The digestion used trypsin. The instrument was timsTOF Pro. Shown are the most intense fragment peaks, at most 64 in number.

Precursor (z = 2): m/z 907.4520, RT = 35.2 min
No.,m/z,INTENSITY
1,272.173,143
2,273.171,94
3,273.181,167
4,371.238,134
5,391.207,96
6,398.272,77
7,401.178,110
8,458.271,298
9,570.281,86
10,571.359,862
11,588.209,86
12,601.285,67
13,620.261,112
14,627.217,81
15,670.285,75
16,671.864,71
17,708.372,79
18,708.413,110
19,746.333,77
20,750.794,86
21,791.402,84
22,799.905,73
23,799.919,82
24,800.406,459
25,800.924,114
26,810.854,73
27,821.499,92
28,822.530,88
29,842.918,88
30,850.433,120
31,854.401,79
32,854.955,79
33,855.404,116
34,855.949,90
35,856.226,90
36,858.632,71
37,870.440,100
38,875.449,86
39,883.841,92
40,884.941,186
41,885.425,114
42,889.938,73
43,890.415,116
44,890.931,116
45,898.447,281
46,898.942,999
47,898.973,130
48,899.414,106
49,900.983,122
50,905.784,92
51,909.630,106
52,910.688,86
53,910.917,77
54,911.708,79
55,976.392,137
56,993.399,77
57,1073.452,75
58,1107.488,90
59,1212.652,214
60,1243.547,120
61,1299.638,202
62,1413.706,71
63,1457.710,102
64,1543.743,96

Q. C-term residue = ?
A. R, arginine.

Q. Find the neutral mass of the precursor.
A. Taking the proton mass 1.00728 off the m/z and then multiplying by 2 gives 1812.889 Da.

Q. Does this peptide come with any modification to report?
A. No reportable modification.

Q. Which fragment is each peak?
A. y(2) (272.173) | y(3) (371.238) | y(4) (458.271) | y(5) (571.359) | y(6) (708.413) | y(7) (821.499) | y(10) (1212.652) | y(12) (1413.706) | y(14) 2+ (799.905) | y(15) 2+ (850.433) | b(4) (401.178) | b(9) (993.399) | b(11) (1243.547) | y(14)-NH3 2+ (791.402) | b(9)-NH3 (976.392) | parent-H2O 2+ (898.447) | parent-NH3 2+ (898.942)

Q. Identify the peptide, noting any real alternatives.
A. NTQGNSNNYLHLSVPR
ID confidence: 99%

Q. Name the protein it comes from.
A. Complement C3 (C3, Q2UVX4), residues 445 to 460.